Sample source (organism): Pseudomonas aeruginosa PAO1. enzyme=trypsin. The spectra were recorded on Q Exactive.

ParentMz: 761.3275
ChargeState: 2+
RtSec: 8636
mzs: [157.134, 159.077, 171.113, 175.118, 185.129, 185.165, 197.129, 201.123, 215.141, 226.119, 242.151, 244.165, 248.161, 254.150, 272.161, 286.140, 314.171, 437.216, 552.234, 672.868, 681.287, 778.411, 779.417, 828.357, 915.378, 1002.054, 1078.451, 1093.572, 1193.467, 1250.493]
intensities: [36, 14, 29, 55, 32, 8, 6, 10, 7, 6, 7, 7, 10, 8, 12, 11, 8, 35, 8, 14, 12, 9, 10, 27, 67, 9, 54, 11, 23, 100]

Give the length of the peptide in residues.
It has 13 residues.

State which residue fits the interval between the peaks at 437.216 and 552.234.
The spacing comes out at 115.018. That corresponds to aspartate (D), residue mass 115.027.

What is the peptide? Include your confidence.
TGIGDYSFEDFDR (confidence 0.99)

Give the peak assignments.
b2 at 159.077, int GI at 171.113, y1 at 175.118, a3 at 244.165, b3-H2O at 254.150, b3 at 272.161, int IGD at 286.140, y3 at 437.216, y4 at 552.234, y5 at 681.287, y6 at 828.357, y7 at 915.378, y8 at 1078.451, y9 at 1193.467, y10 at 1250.493

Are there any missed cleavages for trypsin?
None present.

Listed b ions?
b2 and b3.

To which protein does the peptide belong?
Probable cytochrome c (PA2266, Q9I1K7), residues 76 to 88.